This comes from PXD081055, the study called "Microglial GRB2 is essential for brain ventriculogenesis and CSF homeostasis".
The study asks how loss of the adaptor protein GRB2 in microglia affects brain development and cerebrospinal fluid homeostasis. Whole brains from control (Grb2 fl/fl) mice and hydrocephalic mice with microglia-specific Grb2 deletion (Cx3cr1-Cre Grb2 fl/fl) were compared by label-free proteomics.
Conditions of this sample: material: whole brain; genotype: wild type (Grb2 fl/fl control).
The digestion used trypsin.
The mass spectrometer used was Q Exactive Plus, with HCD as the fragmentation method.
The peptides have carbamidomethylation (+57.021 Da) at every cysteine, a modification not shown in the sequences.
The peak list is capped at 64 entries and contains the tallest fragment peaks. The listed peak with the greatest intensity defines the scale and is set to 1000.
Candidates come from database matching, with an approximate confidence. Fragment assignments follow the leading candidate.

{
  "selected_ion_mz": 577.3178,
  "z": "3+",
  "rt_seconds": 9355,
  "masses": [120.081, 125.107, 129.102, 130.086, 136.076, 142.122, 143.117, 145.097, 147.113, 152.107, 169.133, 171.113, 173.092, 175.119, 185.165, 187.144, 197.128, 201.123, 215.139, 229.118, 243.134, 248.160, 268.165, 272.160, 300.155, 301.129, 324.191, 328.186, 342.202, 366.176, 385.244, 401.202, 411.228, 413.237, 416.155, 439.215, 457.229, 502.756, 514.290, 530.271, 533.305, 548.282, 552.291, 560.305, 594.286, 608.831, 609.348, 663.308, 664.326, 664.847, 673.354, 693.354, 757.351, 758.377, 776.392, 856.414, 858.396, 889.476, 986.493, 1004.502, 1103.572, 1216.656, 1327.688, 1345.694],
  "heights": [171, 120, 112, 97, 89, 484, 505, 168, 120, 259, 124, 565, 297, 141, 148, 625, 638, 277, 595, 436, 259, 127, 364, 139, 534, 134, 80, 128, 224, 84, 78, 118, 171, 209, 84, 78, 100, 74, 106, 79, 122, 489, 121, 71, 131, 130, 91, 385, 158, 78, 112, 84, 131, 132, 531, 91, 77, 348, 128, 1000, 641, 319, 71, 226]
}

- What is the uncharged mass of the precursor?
  Subtract 1.00728 from the m/z and multiply the result by 3: 1728.932 Da.

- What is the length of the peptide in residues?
  A total of 15 residues.

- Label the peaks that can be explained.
  147.113 (y1), 248.160 (y2), 548.282 (y4), 663.308 (y5), 776.392 (y6), 889.476 (y7), 1004.502 (y8), 502.756 (y8(2+)), 1103.572 (y9), 552.291 (y9(2+)), 1216.656 (y10), 608.831 (y10(2+)), 1345.694 (y11), 673.354 (y11(2+)), 215.139 (b2), 385.244 (b4), 514.290 (b5), 129.102 (y1-H2O), 130.086 (y1-NH3), 530.271 (y4-H2O), 758.377 (y6-H2O), 986.493 (y8-H2O), 1327.688 (y11-H2O), 197.128 (b2-H2O), 268.165 (b3-H2O), 187.144 (a2), 143.117 (int(AV-CO)), 145.097 (int(TA-CO)), 171.113 (int(AV)), 173.092 (int(TA)), 201.123 (int(VE-CO)), 229.118 (int(VE)), 243.134 (int(EL)), 272.160 (int(TAV)), 300.155 (int(AVE)), 301.129 (int(HY)), 324.191 (int(VEL-H2O)), 328.186 (int(LVD)), 342.202 (int(VEL)), 366.176 (int(LDH)), 401.202 (int(TAVE)), 413.237 (int(AVEL)), 416.155 (int(DHY)), 457.229 (int(ELVD)), 136.076 (imm(Y))

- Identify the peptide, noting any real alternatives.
  1. LTAVELVDILDHYTK (prob. 0.99)

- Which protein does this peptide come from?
  2-hydroxyacylsphingosine 1-beta-galactosyltransferase (Ugt8, Q64676), residues 98 to 112.

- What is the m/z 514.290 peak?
  The peak at m/z 514.290 is assigned to b5, which represents the first 5 residues (LTAVE), charge 1+.